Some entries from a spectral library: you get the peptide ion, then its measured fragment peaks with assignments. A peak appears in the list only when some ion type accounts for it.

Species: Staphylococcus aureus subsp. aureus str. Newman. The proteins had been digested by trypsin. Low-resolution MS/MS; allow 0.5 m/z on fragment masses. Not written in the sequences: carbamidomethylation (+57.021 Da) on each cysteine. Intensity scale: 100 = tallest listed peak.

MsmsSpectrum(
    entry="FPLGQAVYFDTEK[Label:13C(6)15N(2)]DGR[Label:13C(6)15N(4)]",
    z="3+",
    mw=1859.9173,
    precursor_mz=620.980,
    moz=np.array([217.12,242.21,245.12,357.26,358.22,362.26,572.03,574.66,611.66,659.76,723.71,752.52,808.83,810.63,830.25,838.54,857.28,876.54,985.58,1138.69,1148.69]),
    relInt=np.array([5,12,4,1,4,4,100,10,18,10,8,70,67,36,24,6,13,2,4,3,3]),
    ann=["a2","y2","b2","y3","b3","y6++","y15+++","y9++","b11-H2O++","y11++","y12++ or y6","y13++","y14++","b14++","b15-H2O++","y7","y15++","b8","y8","b10","y9"]
)
Estimated probability: 99%

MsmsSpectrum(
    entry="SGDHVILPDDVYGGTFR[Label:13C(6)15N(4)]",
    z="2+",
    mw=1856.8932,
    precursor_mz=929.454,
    moz=np.array([369.15,397.16,468.32,478.21,496.24,547.32,581.34,591.35,609.27,694.48,704.46,710.57,722.39,723.24,809.57,1039.72,1049.57,1136.59,1137.74,1249.69,1250.62,1311.81,1362.77,1363.84,1461.93]),
    relInt=np.array([3,3,8,3,19,2,3,3,24,6,6,3,38,3,9,3,3,100,7,46,4,3,48,5,7]),
    ann=["a4","b4","a5","b5-H2O","b5","y5","a6","b6-H2O","b6","a7","b7-H2O","y6","b7","b7 M+1","y7","y9","b10","y10","y10 M+1","y11","y11 M+1","b12","y12","y12 M+1","y13"]
)
Estimated probability: 99%